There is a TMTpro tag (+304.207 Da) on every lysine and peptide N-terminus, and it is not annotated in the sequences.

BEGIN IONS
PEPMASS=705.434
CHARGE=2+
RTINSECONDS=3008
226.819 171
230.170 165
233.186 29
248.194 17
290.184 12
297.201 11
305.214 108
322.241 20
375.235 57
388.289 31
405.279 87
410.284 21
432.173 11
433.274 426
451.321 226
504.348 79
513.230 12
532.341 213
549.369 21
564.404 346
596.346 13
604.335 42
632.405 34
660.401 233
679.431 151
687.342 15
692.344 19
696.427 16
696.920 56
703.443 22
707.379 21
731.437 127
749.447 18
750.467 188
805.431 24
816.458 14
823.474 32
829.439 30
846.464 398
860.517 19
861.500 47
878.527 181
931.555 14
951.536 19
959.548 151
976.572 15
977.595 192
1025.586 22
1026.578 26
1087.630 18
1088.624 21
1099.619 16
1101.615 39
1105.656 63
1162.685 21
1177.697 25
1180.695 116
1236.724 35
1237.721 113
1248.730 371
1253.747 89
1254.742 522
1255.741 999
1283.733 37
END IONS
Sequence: QVQADLK [99%]
Molecular formula: C50[13C]14H110N12[15N]4O18
Theoretical neutral mass: 1408.8535 Da
Share of listed intensity explained: 50%
Bonds covered: 6 of 6
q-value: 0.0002
Residues the ladder does not order: none
Assignments:
ion	m/z
tag ion	305.214
a1	405.279
b1	433.274
y1	451.321
a2	504.348
b2	532.341
y2	564.404
a3	632.405
b3	660.401
y3	679.431
precursor-H2O^2	696.427
precursor-NH3^2	696.920
a4	703.443
b4	731.437
y4	750.467
b5-NH3	829.439
b5	846.464
y5-H2O	860.517
y5-NH3	861.500
y5	878.527
a6	931.555
b6	959.548
y6	977.595

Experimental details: Protein cleavage by trypsin. Instrument = Orbitrap Fusion Lumos.